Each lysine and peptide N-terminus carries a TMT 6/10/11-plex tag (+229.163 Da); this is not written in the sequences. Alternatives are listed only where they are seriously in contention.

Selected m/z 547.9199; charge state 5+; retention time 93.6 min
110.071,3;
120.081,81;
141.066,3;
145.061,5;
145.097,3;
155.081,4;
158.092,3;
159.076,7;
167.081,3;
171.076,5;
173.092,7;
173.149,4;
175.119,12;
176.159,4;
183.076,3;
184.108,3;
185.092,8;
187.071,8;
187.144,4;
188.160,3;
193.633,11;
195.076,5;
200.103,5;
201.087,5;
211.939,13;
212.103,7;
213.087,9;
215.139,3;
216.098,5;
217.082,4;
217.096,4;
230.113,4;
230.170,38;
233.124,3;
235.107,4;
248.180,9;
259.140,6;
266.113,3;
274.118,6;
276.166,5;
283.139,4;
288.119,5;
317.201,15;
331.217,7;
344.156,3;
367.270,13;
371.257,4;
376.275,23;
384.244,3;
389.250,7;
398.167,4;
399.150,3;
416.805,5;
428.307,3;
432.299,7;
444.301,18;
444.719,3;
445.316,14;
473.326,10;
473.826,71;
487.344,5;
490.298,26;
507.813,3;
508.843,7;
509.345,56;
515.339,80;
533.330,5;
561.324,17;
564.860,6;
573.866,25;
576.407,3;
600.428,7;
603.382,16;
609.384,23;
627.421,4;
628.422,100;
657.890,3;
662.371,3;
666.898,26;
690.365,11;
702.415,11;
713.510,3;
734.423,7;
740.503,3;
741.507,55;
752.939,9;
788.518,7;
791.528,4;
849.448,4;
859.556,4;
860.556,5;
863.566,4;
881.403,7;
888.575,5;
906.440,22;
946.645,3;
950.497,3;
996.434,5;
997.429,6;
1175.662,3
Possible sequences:
1. TLALLFSGAQTADAEAGGVKK, 99%
Monoisotopic mass: 2734.5838 Da; Share of listed intensity explained: 67%; Backbone bonds with an ion: 17 of 20; Neutral mass: 2734.563 Da; Order not shown by the fragments: S7-Q10
Interpreted peaks: 120.081 -> Imm-F, 145.061 -> SG internal, 145.097 -> TA-CO internal, 155.081 -> TA-H2O internal, 159.076 -> AD-CO internal, 173.092 -> TA internal, 183.076 -> AE-H2O internal, 187.071 -> AD internal, 200.103 -> AQ internal, 201.087 -> AE internal, 212.103 -> QT-H2O internal, 216.098 -> SGA internal, 217.096 -> FS-H2O internal, 230.113 -> QT internal, 230.170 -> whole tag, 235.107 -> FS internal, 288.119 -> TAD internal, 331.217 -> b1, 344.156 -> SGAQ internal, 367.270 -> y2++, 376.275 -> y1, 416.805 -> y3++, 444.301 -> b2, 445.316 -> y4++, 473.826 -> y5++, 487.344 -> a3, 509.345 -> y6++, 515.339 -> b3, 564.860 -> y7-H2O++, 573.866 -> y7++, 600.428 -> a4, 609.384 -> y8++, 628.422 -> b4, 657.890 -> y9-H2O++, 666.898 -> y9++, 702.415 -> y10++, 713.510 -> a5, 741.507 -> b5, 752.939 -> y11++, 888.575 -> b6, 946.645 -> y5

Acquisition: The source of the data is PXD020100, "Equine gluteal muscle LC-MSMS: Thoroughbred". Sample: Equus caballus. Recorded for this sample: strain: Thoroughbred; material: gluteus medius muscle; mixed groups: 5 RER-susceptible and 5 control horses in one TMT11 multiplex. The proteins were cleaved with trypsin. Data were collected on Q Exactive HF.